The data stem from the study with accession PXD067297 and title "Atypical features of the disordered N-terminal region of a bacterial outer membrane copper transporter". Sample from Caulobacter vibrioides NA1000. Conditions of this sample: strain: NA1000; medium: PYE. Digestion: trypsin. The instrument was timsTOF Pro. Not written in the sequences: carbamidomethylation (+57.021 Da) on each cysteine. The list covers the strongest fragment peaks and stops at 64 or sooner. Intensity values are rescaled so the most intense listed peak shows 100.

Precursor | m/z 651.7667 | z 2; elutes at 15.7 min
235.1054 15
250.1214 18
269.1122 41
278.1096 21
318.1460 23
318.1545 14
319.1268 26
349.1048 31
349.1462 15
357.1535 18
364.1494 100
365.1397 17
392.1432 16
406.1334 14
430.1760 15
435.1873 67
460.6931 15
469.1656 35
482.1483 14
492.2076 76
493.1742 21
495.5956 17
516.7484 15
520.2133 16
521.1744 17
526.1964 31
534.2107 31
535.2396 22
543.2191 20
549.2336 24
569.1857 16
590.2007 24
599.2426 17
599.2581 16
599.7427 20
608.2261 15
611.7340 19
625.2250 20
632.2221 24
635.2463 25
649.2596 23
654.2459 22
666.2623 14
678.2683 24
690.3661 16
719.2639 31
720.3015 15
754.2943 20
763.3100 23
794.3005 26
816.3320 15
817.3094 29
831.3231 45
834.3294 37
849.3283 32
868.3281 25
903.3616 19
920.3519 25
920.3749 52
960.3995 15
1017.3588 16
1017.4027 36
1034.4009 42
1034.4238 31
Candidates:
1. AEYAGGEGNANYS | near certain
PTMs: none; Calculated mass: 1301.5160 Da; Error: +2.2 ppm; Explained intensity: 41%; Cleavages seen: 8 of 12; Species: Caulobacter vibrioides; Precursor neutral mass: 1301.519 Da; Cleavage: one end was not made by the enzyme; Order not shown by the fragments: A1-Y3, G8-N9, Y12-S13
Annotated peaks: y2 = 269.1122; int. GNAN = 357.1535; b3 = 364.1494; y3-H2O = 365.1397; b4 = 435.1873; b5 = 492.2076; b6 = 549.2336; y6-NH3 = 608.2261; b7 = 678.2683; y7 = 754.2943; y8-NH3 = 794.3005; b9-H2O = 831.3231; b9 = 849.3283; y9 = 868.3281; b10-NH3 = 903.3616; b10 = 920.3749; b11-NH3 = 1017.4027; b11 = 1034.4238